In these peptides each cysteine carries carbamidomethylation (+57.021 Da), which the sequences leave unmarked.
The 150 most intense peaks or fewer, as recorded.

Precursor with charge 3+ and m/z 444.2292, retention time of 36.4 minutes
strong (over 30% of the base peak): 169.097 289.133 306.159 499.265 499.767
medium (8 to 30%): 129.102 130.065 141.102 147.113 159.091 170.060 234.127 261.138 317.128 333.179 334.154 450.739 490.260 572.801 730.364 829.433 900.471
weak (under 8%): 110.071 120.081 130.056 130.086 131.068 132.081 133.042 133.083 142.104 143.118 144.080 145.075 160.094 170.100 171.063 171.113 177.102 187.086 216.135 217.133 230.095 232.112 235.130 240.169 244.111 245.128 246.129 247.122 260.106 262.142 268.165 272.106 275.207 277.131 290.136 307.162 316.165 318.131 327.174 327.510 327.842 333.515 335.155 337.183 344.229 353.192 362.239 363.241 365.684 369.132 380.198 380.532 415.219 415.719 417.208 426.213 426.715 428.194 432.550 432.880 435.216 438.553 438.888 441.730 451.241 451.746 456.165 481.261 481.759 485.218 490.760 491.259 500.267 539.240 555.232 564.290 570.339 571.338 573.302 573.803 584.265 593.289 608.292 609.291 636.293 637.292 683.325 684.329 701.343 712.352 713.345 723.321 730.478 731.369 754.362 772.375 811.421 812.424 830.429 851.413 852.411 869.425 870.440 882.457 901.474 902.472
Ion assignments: 147.113 y(1) +K | 275.207 y(2) +K | 362.239 y(3) +S | 570.339 y(5) +AH | 730.364 y(6) +C | 365.684 y(6)++ | 829.433 y(7) +V | 415.219 y(7)++ | 900.471 y(8) +A | 450.739 y(8)++ | 499.265 y(9)++ +P | 333.179 y(9)+++ | 572.801 y(10)++ +F | 334.154 b(2) +WF | 485.218 b(8)++ | 129.102 y(1)-H2O | 130.086 y(1)-NH3 | 344.229 y(3)-H2O | 712.352 y(6)-H2O | 713.345 y(6)-NH3 | 811.421 y(7)-H2O | 882.457 y(8)-H2O | 441.730 y(8)-H2O++ | 490.260 y(9)-H2O++ | 564.290 y(10)-NH3++ | 306.159 a(2) | 438.553 parent-NH3+++ | 141.102 internal PA-CO | 143.118 internal AV-CO | 169.097 internal PA | 171.113 internal AV | 216.135 internal SK | 217.133 internal FP-CO | 232.112 internal VC-CO | 245.128 internal FP | 260.106 internal VC | 268.165 internal PAV | 316.165 internal FPA | 353.192 internal HSK | 369.132 internal CAH | 428.194 internal PAVC | 456.165 internal CAHS | 636.293 internal PAVCAH | 110.071 imm H | 120.081 imm F | 133.042 imm C(cam) | 159.091 imm W | 142.104 internal PA-CO iso1 | 160.094 imm W iso1 | 170.100 internal PA iso1 | 307.162 a(2) iso1 | 333.515 y(9)+++ iso1 | 335.155 b(2) iso1 | 363.241 y(3) iso1 | 415.719 y(7)++ iso1 | 438.888 parent-NH3+++ iso1 | 451.241 y(8)++ iso1 | 451.746 y(8)++ iso2 | 490.760 y(9)-H2O++ iso1 | 491.259 y(9)-H2O++ iso2 | 499.767 y(9)++ iso1 | 500.267 y(9)++ iso2 | 571.338 y(5) iso1 | 573.302 y(10)++ iso1 | 573.803 y(10)++ iso2 | 637.292 internal PAVCAH iso1 | 731.369 y(6) iso1 | 812.424 y(7)-H2O iso1 | 830.429 y(7) iso1 | 901.474 y(8) iso1 | 902.472 y(8) iso2
Ranked matches: {"WFPAVCAHSKK": "near certain"}
PTMs: only the fixed ones | Chemical formula: C62H91N17O14S | Calculated mass: 1329.6652 Da | Share of listed intensity explained: 72% | Source protein: Double-stranded RNA-specific adenosine deaminase (ADAR, P55265) | Position in protein: 768-778 | Species: Homo sapiens | Observed mass: 1329.666 Da | Order not shown by the fragments: A7-H8

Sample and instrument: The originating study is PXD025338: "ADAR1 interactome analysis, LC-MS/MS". Derived from Homo sapiens. Experimental condition: strain: HEK-293T; material: cells. Peptides were produced with trypsin as the protease. Instrument and fragmentation method: Q Exactive, HCD.